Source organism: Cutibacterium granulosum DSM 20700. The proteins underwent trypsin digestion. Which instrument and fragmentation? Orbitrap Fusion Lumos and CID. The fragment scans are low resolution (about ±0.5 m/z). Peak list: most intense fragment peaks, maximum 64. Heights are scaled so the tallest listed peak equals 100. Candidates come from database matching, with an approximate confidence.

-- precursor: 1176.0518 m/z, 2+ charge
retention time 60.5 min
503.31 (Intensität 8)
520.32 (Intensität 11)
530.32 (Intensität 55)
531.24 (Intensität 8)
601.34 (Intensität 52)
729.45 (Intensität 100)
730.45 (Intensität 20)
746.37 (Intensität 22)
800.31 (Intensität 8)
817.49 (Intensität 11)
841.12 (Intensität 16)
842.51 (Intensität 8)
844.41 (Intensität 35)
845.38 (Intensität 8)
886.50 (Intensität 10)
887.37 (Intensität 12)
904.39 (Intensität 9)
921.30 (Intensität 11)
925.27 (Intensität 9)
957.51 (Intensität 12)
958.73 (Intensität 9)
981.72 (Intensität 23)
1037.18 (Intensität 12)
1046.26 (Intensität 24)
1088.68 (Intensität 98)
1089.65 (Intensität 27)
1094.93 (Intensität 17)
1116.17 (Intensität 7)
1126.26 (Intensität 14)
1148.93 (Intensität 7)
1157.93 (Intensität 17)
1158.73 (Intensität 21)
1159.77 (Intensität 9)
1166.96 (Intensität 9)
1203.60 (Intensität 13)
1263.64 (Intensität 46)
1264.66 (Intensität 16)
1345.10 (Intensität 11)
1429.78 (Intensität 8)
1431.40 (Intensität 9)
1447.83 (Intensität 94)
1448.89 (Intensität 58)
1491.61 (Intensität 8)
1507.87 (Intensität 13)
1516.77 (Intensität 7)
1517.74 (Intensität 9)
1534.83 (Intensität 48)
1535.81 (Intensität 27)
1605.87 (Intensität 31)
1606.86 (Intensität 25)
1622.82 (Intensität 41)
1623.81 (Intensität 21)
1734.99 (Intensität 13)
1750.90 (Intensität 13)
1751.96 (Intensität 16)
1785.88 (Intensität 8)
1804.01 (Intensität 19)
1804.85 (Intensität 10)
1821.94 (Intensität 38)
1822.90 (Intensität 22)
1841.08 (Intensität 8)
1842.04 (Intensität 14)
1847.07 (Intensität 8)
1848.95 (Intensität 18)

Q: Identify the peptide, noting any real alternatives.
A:
  YPELNEASPFDMIDKAPEER | 99%

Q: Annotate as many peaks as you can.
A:
- y6, 729.45
- y9, 1088.68
- y12, 1447.83
- y12 isotope, 1448.89
- y4, 530.32
- y5, 601.34
- y13, 1534.83
- b11, 1263.64
- b14, 1622.82
- b16, 1821.94
- y7, 844.41
- y14, 1605.87
- y9 isotope, 1089.65
- y13 isotope, 1535.81
- y14 isotope, 1606.86
- y18^2, 1046.26
- y17^2, 981.72
- b16 isotope, 1822.90
- b6, 746.37
- b14 isotope, 1623.81
- y6 isotope, 730.45
- b16-18, 1804.01
- y16, 1848.95
- y19^2, 1094.93
- b15 isotope, 1751.96
- b11 isotope, 1264.66
- b13, 1507.87
- y15, 1734.99
- b15, 1750.90
- y10, 1203.60
- b8-17, 887.37
- y8, 957.51
- y18-18^2, 1037.18
- b7, 817.49
- b16-18 isotope, 1804.85
- b8-18, 886.50
- prec-18^2, 1166.96
- b8, 904.39
- y16^2, 925.27
- y13-17, 1517.74
- y7 isotope, 845.38
- b7-17, 800.31
- b4, 503.31
- y12-18, 1429.78
- y4 isotope, 531.24
- y13-18, 1516.77

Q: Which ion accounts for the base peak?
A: That's y6 at m/z 729.45, in other words the last 6 residues (KAPEER), charge 1+.

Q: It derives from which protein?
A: Elongation factor Tu (tuf, A0A9X5LVN5), residues 40 to 59.

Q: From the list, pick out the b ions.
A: b4, b6, b7, b8, b11, b13, b14, b15 and b16.

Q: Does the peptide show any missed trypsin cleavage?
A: Total missed: 1 (after K15).